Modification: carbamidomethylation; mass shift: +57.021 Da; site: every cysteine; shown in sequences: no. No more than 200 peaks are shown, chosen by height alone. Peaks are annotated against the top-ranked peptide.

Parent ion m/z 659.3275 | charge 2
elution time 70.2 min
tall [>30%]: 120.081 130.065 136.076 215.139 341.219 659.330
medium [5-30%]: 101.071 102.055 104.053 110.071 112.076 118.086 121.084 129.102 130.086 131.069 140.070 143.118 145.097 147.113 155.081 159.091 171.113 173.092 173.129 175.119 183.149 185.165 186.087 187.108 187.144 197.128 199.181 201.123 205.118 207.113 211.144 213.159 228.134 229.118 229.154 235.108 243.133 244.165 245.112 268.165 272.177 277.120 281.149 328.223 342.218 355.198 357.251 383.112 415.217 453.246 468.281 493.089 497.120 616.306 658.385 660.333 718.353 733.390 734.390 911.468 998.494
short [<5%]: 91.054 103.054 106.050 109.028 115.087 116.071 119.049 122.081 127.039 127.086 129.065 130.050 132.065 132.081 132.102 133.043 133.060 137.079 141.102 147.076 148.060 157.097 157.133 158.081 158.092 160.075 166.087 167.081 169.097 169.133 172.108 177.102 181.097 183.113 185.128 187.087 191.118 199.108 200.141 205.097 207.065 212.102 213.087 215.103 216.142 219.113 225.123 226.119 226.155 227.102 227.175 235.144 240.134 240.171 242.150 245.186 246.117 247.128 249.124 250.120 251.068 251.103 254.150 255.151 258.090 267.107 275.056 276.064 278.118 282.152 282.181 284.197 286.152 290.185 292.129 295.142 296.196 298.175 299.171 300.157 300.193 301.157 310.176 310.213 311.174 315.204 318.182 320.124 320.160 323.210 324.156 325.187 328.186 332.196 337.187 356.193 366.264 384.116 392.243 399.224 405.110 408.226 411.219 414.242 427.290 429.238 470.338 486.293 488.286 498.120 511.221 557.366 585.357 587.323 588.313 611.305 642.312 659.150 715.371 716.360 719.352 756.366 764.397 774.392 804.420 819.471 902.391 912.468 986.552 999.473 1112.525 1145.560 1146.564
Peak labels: 147.113 [y1], 244.165 [y2], 341.219 [y3], 488.286 [y4], 318.182 [y5++], 764.397 [y6], 911.468 [y7], 998.494 [y8], 1145.560 [y9], 173.092 [b2], 320.160 [b3], 129.102 [y1-H2O], 130.086 [y1-NH3], 226.155 [y2-H2O], 323.210 [y3-H2O], 155.081 [b2-H2O], 145.097 [a2], 659.330 [p++], 511.221 [int FSFE], 102.055 [immonium E], 120.081 [immonium F], 121.084 [immonium F iso1], 912.468 [y7 iso1], 1146.564 [y9 iso1]
Peptide matches: {"TAFSFEFFPPK": "99%"}
Mods: none | Molecular formula: C67H88N12O16 | Share of listed intensity explained: 24% | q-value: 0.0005 | Neutral mass: 1316.640 Da

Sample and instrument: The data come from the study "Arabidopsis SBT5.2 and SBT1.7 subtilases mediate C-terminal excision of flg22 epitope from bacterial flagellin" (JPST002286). Apoplastic fluid or o-chlorophenol-extracted culture medium proteins (or gel pieces) reduced with TCEP, alkylated, Lys-C/trypsin digested, C18 desalted; flagellin digests extracted without trypsin. Nano-LC C18, Q Exactive DDA, HCD top10. Sample details: organism: Arabidopsis thaliana; strain: Columbia; material: leaf apoplastic fluid; genotype: wild type; extract: Lys-C/trypsin digest. Digest: trypsin. The peptide ions were fragmented by HCD; the mass spectrometer was Q Exactive.